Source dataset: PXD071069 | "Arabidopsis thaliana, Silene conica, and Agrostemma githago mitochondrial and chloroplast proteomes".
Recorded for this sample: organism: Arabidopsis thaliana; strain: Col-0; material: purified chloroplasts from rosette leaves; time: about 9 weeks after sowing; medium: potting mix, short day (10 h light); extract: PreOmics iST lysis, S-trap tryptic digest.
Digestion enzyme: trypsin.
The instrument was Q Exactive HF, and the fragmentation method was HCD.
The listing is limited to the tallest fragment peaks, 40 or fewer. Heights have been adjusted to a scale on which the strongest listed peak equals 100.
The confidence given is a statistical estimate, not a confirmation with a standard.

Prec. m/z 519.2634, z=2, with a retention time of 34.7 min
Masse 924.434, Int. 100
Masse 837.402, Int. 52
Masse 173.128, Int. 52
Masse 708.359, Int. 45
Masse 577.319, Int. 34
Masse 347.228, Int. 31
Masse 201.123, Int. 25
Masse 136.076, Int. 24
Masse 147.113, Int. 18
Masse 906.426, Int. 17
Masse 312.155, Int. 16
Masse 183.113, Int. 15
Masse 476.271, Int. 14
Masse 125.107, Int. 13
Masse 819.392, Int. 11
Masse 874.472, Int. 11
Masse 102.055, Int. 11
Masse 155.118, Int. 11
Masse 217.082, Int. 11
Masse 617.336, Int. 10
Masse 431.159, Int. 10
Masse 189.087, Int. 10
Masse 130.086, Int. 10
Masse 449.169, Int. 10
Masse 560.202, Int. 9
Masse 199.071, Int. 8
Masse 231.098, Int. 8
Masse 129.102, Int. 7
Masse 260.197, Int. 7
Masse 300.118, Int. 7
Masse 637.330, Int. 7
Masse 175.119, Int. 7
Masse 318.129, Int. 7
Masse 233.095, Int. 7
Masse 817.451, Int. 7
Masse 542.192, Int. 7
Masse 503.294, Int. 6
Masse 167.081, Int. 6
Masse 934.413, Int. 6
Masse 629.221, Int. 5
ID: LSEMTESIK (65%) or ISEMTESIK (35%)
These differ only by I and L, which have the same mass.
Precursor neutral mass: 1036.512 Da
Marked peaks for the leading candidate: 924.43: y8, 837.40: y7, 173.13: a2, 708.36: y6, 577.32: y5, 347.23: y3, 201.12: b2, 147.11: y1, 906.43: y8-H2O, 312.16: b3-H2O, 183.11: b2-H2O, 476.27: y4, 819.39: y7-H2O, 102.06: imm(E), 217.08: internal SE, 189.09: internal SE-CO, 130.09: y1-NH3, 449.17: internal SEMT, 199.07: internal SE-H2O, 231.10: internal TE, 129.10: y1-H2O, 260.20: y2, 300.12: internal TES-H2O, 318.13: internal TES, 233.10: internal MT